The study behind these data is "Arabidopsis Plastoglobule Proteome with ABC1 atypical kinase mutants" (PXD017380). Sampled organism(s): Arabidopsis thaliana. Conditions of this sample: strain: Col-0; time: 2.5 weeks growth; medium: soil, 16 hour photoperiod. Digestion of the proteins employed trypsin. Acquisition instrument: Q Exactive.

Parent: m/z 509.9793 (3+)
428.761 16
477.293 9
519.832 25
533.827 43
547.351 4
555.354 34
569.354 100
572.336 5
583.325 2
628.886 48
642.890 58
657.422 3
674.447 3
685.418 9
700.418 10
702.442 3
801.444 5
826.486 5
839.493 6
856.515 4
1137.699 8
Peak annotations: {"y8": 826.486, "b5": 702.442, "b7 +PG": 856.515, "b7(2+)": 428.761, "b8(2+) +P": 477.293, "b9(2+) +L": 533.827, "b10 +A": 1137.699, "b10(2+)": 569.354, "b11(2+) +F": 642.890, "b4-17": 572.336, "b5-17": 685.418, "b7-17": 839.493, "a5": 674.447, "int PGPLAF": 583.325}
Putative IDs:
#1 RRLYIPGPLAFPK 99%
Mods: none | Molecular formula: C74H118N20O15 | Calculated monoisotopic mass: 1526.9086 Da | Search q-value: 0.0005